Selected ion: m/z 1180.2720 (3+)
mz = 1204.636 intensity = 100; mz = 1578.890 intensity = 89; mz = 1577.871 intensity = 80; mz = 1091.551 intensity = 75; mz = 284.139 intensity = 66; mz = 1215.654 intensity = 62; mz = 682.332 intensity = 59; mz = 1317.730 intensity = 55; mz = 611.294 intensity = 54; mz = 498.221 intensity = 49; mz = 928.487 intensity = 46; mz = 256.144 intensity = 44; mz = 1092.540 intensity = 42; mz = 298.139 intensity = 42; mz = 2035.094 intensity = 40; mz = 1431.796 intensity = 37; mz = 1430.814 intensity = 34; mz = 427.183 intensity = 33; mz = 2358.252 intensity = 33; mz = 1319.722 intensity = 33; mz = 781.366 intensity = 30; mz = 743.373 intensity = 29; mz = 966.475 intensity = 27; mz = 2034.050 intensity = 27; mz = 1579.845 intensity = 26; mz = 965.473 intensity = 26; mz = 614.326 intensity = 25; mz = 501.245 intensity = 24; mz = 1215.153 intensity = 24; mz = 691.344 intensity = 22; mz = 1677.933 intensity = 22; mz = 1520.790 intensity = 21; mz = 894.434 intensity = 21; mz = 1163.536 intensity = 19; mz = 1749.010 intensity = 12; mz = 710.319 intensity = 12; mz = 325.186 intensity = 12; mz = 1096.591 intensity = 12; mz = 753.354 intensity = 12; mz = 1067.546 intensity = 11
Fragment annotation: 501.25 y3+, 614.33 y4+, 743.37 y5+, 1092.54 y7+, 1431.80 y10+, 1677.93 y12+, 2035.09 y16+, 1067.55 y17++, 1215.65 y20++, 1520.79 y26++, 1163.54 b11-NH3+, 298.14 int. PEA, 325.19 int. PQV, 427.18 int. PEAE, 498.22 int. PEAEA, 710.32 int. PWPEAE
Peptide matches:
1) NTPWPEAEAIAPQVGNDAVFLILYK[Carboxymethyl]ELYYR, low, 40%

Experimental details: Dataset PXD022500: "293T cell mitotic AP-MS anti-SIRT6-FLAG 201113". Material from Homo sapiens was analysed. The study asks how SIRT6 and the anaphase-promoting complex (APC/C) regulate each other during mitosis. HEK293T cells stably expressing FLAG-tagged SIRT6 or an empty vector were arrested in mitosis with paclitaxel, and anti-FLAG immunoprecipitates were analysed by affinity purification mass spectrometry to find SIRT6 interaction partners. Cleaved with trypsin. Spectra were recorded on Q Exactive HF using HCD fragmentation.